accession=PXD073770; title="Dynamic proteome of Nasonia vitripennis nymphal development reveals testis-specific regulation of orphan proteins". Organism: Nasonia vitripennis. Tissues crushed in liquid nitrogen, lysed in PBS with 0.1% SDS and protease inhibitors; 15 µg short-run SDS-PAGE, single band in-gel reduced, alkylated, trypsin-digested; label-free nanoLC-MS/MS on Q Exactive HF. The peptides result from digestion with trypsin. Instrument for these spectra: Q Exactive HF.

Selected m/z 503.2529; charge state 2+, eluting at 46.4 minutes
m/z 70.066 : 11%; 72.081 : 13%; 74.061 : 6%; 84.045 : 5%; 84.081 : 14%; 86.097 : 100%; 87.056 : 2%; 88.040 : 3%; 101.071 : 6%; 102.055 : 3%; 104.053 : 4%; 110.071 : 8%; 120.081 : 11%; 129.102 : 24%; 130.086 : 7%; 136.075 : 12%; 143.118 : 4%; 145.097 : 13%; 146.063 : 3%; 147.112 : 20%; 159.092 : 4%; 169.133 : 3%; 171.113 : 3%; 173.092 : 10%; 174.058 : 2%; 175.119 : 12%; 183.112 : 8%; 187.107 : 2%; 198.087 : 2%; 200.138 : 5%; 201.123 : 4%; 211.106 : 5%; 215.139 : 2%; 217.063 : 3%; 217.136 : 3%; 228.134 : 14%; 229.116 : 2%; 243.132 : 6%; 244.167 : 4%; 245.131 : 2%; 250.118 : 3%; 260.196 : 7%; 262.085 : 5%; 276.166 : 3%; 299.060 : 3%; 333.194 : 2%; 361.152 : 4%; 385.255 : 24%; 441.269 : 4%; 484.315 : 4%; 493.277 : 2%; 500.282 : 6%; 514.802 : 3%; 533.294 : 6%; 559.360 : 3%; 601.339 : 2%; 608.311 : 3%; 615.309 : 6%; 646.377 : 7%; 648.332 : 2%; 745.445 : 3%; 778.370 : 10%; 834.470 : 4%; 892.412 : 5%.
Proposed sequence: INYDDPLR
Match confidence: confident
Modifications: none
Calculated mass: 1004.4927 Da
Error: -1.5 ppm
Matched intensity: 44%
Backbone bonds with an ion: 6 of 7
From protein: Proteasome inhibitor PI31 subunit (100122261, A0A7M7G7Z4)
Position in protein: 168-175
Precursor neutral mass: 1004.491 Da
Fragment matches:
m/z 70.066: Imm-P
m/z 86.097: Imm-L/I
m/z 87.056: Imm-N
m/z 88.040: Imm-D
m/z 136.075: Imm-Y
m/z 175.119: y_1
m/z 200.138: a_2
m/z 211.106: b_2-NH3
m/z 228.134: b_2
m/z 385.255: y_3
m/z 500.282: y_4
m/z 615.309: y_5
m/z 778.370: y_6
m/z 892.412: y_7